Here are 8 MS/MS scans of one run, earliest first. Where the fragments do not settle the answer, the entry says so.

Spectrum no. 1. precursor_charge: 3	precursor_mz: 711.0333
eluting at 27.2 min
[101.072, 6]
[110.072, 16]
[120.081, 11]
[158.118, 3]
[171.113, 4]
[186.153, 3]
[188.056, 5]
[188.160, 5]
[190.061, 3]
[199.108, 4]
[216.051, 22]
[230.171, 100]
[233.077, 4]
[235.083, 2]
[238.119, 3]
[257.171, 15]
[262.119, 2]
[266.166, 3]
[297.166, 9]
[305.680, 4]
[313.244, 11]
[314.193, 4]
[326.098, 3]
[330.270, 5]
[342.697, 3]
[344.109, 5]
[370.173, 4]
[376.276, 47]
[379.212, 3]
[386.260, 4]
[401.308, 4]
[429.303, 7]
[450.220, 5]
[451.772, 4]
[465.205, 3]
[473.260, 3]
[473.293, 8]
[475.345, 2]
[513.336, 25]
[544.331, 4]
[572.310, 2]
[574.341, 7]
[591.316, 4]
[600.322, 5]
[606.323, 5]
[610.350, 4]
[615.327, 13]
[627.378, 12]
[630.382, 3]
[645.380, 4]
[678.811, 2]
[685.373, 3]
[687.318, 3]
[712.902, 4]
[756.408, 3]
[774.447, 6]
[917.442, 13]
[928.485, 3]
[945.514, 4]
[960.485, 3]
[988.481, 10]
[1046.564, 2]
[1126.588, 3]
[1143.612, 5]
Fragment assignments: y1 +K(tmt) 376.28, y2 +H 513.34, y2++ 257.17, y3 +N 627.38, y3++ 314.19, y4 +F 774.45, y6 +GN 945.51, y7 +T 1046.56, y8 +P 1143.61, y8++ 572.31, b2 +(tmt)-DQ 473.26, b5 +TDK(succ) 917.44, b6 +A 988.48, y3-NH3 610.35, y3-NH3++ 305.68, y4-NH3++ 379.21, y6-NH3 928.49, y8-NH3 1126.59, b5-H2O++ 450.22, a6 960.49, int. PTGN 370.17, imm. Q 101.07, imm. H 110.07, imm. F 120.08, cleaved tag 230.17
Potential peptides:
* (tmt)-DQTDK(succ)APTGNFNHK(tmt)	90%

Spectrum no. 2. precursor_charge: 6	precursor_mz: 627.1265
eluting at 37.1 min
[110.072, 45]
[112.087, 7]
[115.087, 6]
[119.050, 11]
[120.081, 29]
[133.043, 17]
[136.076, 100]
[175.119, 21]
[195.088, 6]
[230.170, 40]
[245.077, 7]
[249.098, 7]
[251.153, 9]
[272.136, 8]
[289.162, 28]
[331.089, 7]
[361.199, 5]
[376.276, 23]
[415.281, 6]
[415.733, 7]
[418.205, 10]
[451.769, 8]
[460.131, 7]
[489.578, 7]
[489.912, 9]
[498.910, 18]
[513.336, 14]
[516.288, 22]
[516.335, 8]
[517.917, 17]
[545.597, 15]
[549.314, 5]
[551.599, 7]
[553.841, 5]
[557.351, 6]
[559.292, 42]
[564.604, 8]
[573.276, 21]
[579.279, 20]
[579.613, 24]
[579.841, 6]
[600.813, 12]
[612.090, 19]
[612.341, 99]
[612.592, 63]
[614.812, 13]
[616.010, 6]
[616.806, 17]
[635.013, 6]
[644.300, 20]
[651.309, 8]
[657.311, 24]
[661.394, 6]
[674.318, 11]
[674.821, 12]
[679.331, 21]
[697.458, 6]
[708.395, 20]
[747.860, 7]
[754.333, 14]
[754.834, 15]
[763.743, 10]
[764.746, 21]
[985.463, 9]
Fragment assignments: y1 +R 175.12, y2 +N 289.16, y3 +E 418.21, y5 +PE 644.30, y9++ 559.29, y10++ +D 616.81, y11++ +D 674.32, y12++ +C(cam) 754.33, b2++ +(tmt)-RD 251.15, b5++ +SIE 415.73, b9++ 614.81, b10++ +E 679.33, b11++ +H 747.86, b11+++ 498.91, b12+++ +G 517.92, b13+++ +T 551.60, y2-NH3 272.14, b16-H2O++ 985.46, int. HG 195.09, int. GFR 361.20, imm. H 110.07, imm. R-NH3 112.09, imm. F 120.08, imm. C(cam) 133.04, imm. Y 136.08, cleaved tag 230.17, y11++ iso1 674.82, y12++ iso1 754.83
Potential peptides:
* (tmt)-RDSIESSSHEHGTTFSYVC(cam)DDGFRIPEENR isolated at M+1	99%

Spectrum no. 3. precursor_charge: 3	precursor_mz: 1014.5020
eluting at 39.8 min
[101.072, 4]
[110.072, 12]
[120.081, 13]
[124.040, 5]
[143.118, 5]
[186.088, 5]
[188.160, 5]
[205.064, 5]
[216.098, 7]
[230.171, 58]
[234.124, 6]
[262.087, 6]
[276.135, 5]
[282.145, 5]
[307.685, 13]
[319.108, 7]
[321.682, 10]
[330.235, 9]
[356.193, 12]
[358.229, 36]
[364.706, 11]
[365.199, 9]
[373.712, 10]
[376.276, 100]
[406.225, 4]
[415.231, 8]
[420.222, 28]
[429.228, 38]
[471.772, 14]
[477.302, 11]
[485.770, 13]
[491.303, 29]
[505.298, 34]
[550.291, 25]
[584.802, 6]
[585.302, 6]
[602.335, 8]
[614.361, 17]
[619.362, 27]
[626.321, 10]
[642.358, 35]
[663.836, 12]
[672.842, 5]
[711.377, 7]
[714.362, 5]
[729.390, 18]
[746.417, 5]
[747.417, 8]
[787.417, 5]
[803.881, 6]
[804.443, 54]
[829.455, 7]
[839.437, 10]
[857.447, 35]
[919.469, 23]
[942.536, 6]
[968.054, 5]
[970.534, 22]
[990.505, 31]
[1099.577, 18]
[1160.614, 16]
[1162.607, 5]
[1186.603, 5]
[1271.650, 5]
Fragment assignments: y1 +K(tmt) 376.28, y2 +D 491.30, y3 +Q 619.36, y4 +Q 747.42, y5 +G 804.44, y6 +N(deam) 919.47, y7 +A 990.51, y9 +GL 1160.61, b1 +(tmt)-Q 358.23, b2 +F 505.30, b3 +H 642.36, b3++ 321.68, b4 +S 729.39, b4++ 365.20, b5 +Q 857.45, b5++ 429.23, b6 +I 970.53, b6++ 485.77, b7 +E 1099.58, b7++ 550.29, b8 +S 1186.60, b10++ +TG 672.84, y3-NH3 602.34, y5-NH3 787.42, y10-NH3 1271.65, b4-H2O 711.38, b4-H2O++ 356.19, b5-H2O 839.44, b5-H2O++ 420.22, b8-H2O++ 584.80, b10-H2O++ 663.84, a1 330.24, a2 477.30, a3 614.36, a5 829.46, a6 942.54, int. QG 186.09, int. GM(ox) 205.06, int. SQ 216.10, int. M(ox)N 262.09, int. FQ 276.14, int. GM(ox)N 319.11, imm. Q 101.07, imm. H 110.07, imm. F 120.08, cleaved tag 230.17, b8-H2O++ iso1 585.30
Potential peptides:
* (tmt)-QFHSQIESTGM(ox)NFQGLAN(deam)GQQDK(tmt) isolated at M+1	90%

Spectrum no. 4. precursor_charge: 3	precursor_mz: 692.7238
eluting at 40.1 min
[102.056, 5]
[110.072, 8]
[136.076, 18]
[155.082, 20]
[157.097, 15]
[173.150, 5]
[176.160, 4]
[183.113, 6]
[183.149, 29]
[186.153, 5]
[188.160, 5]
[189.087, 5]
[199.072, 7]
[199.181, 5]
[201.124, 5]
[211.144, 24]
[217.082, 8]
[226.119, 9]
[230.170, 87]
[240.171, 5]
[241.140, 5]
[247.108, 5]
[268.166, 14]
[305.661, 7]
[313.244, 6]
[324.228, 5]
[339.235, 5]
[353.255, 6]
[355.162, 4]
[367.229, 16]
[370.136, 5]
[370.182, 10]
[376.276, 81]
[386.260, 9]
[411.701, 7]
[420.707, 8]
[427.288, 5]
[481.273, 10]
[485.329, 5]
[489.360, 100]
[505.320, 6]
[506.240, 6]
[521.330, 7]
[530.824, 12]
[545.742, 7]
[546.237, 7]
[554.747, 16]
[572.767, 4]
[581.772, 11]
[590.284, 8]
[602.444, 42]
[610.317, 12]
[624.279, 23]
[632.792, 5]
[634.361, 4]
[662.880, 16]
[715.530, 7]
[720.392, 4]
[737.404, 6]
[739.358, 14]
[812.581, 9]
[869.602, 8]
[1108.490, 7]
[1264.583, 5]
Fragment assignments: y1 +K(tmt) 376.28, y2 +I 489.36, y3 +I 602.44, y4 +L 715.53, y5 +P 812.58, y6 +G 869.60, b1 +(tmt)-H 367.23, b2 +N 481.27, b2++ 241.14, b3 +E 610.32, b3++ 305.66, b4 +E 739.36, b4++ 370.18, b5++ +T 420.71, b8 +GD(-h2o)N 1108.49, b8++ 554.75, b10 +VG 1264.58, b10++ 632.79, b5-H2O++ 411.70, b8-H2O++ 545.74, b8-NH3++ 546.24, b10-NH3++ 624.28, a1 339.24, int. GP 155.08, int. VG 157.10, int. PL-CO 183.15, int. PL 211.14, int. GPL 268.17, int. PLI 324.23, int. TGD(-h2o)N 370.14, imm. E 102.06, imm. H 110.07, cleaved tag 230.17
Potential peptides:
* (tmt)-HNEETGD(-h2o)NVGPLIIK(tmt)	70%
* (tmt)-HNEET(-h2o)GDNVGPLIIK(tmt)	15%

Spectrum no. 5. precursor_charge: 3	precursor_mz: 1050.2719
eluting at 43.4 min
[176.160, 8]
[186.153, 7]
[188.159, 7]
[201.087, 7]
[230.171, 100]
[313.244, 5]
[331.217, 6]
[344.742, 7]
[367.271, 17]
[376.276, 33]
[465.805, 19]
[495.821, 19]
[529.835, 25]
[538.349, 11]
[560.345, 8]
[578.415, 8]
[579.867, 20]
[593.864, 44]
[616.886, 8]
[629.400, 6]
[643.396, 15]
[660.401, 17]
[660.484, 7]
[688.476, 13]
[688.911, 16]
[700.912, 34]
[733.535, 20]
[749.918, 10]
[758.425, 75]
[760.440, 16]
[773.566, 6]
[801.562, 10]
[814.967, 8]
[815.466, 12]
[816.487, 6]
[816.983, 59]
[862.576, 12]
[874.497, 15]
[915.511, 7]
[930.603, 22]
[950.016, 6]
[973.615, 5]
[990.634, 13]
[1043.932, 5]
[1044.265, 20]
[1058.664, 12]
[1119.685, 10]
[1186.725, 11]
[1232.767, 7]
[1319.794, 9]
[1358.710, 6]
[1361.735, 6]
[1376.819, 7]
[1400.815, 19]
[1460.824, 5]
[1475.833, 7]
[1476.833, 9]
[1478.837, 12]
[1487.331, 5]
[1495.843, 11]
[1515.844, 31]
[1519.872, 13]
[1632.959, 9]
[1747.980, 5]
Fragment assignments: no ion series assigned
Potential peptides: no peptide assigned

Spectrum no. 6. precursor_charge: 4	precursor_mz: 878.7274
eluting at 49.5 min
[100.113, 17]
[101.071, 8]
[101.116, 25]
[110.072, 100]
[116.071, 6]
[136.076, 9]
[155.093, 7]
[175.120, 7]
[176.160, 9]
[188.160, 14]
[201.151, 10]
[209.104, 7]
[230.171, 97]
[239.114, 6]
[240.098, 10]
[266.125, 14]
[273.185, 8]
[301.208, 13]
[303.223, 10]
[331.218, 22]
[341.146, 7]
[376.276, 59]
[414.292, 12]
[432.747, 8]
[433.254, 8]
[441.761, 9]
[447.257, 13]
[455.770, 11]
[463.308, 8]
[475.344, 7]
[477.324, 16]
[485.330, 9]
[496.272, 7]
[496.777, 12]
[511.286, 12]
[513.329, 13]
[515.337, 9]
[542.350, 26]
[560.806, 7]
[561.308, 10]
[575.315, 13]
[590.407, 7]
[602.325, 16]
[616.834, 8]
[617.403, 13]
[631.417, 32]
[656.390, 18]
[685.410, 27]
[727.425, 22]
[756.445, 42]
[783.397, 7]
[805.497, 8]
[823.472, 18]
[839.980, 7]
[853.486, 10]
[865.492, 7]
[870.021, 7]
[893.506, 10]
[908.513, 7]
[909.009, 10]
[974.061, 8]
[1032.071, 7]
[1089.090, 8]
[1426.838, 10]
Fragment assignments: y1 +K(tmt) 376.28, y2 +S 463.31, y7++ 617.40, b1 +(tmt)-A 301.21, b2 +L 414.29, b3 +Q 542.35, b4 +E(me) 685.41, b5 +A 756.45, b6 +H 893.51, b6++ 447.26, b7++ +Q 511.29, b8++ +Q 575.32, b9-H2O++ 616.83, imm. Q 101.07, imm. H 110.07, cleaved tag 230.17
Potential peptides:
* (tmt)-ALQE(me)AHQQTLDDLQAEEDK(tmt)VNSLSK(tmt)	40%

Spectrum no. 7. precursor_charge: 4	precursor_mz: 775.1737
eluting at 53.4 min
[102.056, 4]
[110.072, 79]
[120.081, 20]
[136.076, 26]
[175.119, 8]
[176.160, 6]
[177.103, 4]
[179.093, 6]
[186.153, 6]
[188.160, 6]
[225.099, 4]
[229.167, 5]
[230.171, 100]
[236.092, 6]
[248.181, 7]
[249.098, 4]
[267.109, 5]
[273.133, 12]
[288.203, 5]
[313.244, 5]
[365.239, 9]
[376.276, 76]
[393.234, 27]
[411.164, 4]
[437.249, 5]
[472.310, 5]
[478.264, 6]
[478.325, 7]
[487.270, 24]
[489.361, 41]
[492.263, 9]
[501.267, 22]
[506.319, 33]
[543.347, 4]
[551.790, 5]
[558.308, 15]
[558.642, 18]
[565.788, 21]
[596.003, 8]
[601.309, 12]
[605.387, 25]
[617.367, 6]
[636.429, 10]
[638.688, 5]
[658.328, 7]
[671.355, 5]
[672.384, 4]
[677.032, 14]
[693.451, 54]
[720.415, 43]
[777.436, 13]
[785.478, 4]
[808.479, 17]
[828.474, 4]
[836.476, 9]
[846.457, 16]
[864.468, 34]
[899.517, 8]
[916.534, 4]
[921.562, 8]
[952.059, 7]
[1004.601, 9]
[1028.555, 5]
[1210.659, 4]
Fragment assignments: y1 +K(tmt) 376.28, y2 +I 489.36, y3 +F 636.43, y4 +G 693.45, y5 +D 808.48, y6 +L 921.56, b1 +(tmt)-Y 393.23, b2 +I 506.32, b3 +V 605.39, b4 +N(deam) 720.42, b5 +G 777.44, b6 +S 864.47, b7++ +H 501.27, b8++ +E 565.79, b9++ +A 601.31, b10++ +N 658.33, b11+++ +K(tmt) 558.31, b12+++ +L 596.00, b13+++ +Q 638.69, b14+++ +D 677.03, y7-CH4SO 1004.60, b6-H2O 846.46, b7-H2O++ 492.26, a1 365.24, a2 478.33, a6 836.48, int. SH 225.10, int. HE-H2O 249.10, int. HE 267.11, int. GSHE 411.16, int. NK(tmt) 472.31, int. ANK(tmt) 543.35, int. EANK(tmt) 672.38, imm. E 102.06, imm. H 110.07, imm. F 120.08, imm. Y 136.08, cleaved tag 230.17, b11+++ iso1 558.64
Potential peptides:
* (tmt)-YIVN(deam)GSHEANK(tmt)LQDM(ox)LDGFIK(tmt) isolated at M+1	90%

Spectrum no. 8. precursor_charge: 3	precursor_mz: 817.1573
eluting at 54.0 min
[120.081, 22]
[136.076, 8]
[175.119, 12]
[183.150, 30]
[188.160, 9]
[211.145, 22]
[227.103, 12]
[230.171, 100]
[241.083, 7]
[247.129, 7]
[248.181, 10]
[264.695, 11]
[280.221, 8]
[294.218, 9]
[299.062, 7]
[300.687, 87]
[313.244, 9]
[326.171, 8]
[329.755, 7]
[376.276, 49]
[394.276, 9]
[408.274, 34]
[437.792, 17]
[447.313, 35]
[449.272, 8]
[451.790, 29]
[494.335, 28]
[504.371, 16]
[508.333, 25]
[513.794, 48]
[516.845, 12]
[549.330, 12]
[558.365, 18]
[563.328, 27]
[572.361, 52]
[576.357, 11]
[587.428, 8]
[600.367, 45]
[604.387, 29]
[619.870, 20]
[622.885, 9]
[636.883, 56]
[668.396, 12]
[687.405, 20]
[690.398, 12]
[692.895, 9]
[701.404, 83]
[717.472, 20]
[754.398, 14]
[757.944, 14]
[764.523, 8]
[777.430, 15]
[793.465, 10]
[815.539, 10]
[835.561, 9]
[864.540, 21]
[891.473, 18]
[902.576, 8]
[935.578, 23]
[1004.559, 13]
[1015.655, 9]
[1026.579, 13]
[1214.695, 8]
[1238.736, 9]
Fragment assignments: y1 +K(tmt) 376.28, y2 +K(succ) 604.39, y3 +L 717.47, y4 +F 864.54, y5 +A 935.58, b1 +(tmt)-K(tmt) 587.43, b1++ 294.22, b3 +VE 815.54, b3++ 408.27, b4 +S 902.58, b4++ 451.79, b5 +L 1015.66, b5++ 508.33, b6++ +Q 572.36, b7++ +E 636.88, b8++ +E 701.40, b9++ +I 757.94, b10++ +A 793.47, b8-NH3++ 692.90, imm. F 120.08, cleaved tag 230.17
Potential peptides:
* (tmt)-K(tmt)VESLQEEIAFLK(succ)K(tmt)	90%

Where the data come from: Source species: Mus musculus. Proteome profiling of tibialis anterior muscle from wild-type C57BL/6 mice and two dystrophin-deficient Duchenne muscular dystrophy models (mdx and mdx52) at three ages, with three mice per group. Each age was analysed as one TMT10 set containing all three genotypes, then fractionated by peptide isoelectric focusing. Experimental condition: strain: C57BL/6 background; material: tibialis anterior muscle; health: mixed: healthy and Duchenne muscular dystrophy models; time: 16 weeks of age; multiplexed genotypes: wild type, mdx, mdx52 (3 mice each); fraction: IEF fraction 55. The protein sample was treated with trypsin for digestion. Instrument: Q Exactive; fragmentation: HCD.